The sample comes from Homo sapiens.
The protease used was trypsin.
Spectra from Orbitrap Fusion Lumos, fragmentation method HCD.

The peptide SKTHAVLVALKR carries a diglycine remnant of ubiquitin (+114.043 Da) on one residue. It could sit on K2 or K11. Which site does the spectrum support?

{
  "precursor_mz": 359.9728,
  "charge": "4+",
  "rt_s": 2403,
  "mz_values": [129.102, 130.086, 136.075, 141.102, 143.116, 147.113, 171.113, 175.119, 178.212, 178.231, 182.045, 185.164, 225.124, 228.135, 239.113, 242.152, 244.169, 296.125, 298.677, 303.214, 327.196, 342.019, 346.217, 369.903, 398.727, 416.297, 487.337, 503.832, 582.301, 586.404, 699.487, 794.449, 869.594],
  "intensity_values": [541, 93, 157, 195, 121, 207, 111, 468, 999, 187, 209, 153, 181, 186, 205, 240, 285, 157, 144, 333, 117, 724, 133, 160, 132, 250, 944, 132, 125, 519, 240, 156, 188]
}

The modification is assigned to K2: SK(gg)THAVLVALKR. Placement on K2 fits y2 at 303.214, y4 at 487.337 and y5 at 586.404; placement on K11 does not.

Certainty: almost certain, 99%
Annotated peaks:
  175.119 y1
  303.214 y2
  416.297 y3
  487.337 y4
  244.169 y4++
  586.404 y5
  699.487 y6
  869.594 y8
  503.832 y9++
  369.903 y10+++